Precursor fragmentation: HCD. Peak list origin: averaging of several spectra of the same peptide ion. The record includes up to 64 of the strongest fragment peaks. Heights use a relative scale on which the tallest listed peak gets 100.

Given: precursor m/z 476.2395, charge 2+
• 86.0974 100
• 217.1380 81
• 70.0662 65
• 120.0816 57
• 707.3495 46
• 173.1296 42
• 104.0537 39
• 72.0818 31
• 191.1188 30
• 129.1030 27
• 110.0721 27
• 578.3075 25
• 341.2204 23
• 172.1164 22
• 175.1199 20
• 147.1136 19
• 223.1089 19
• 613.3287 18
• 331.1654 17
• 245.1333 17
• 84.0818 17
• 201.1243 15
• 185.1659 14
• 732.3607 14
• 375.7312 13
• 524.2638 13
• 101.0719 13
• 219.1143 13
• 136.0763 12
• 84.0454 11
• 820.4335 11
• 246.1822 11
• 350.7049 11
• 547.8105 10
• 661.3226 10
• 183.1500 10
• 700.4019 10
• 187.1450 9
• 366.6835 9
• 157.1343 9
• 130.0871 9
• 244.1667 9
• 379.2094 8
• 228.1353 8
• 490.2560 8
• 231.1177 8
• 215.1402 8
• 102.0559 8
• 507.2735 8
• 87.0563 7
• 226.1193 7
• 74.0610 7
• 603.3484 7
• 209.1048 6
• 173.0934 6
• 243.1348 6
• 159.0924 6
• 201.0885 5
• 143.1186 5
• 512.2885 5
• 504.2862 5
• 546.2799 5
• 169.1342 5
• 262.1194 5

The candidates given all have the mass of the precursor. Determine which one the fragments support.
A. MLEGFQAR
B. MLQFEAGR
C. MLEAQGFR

C.

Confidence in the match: very strong
Peaks accounted for: y1+ = 175.1199, y3+ = 379.2094, y4+ = 507.2735, y5+ = 578.3075, y6+ = 707.3495, y7+ = 820.4335, b2+ = 245.1333, a2+ = 217.1380, imm. E-H2O = 84.0454, imm. L/I = 86.0974, imm. Q = 101.0719, imm. E = 102.0559, imm. M = 104.0537, imm. F = 120.0816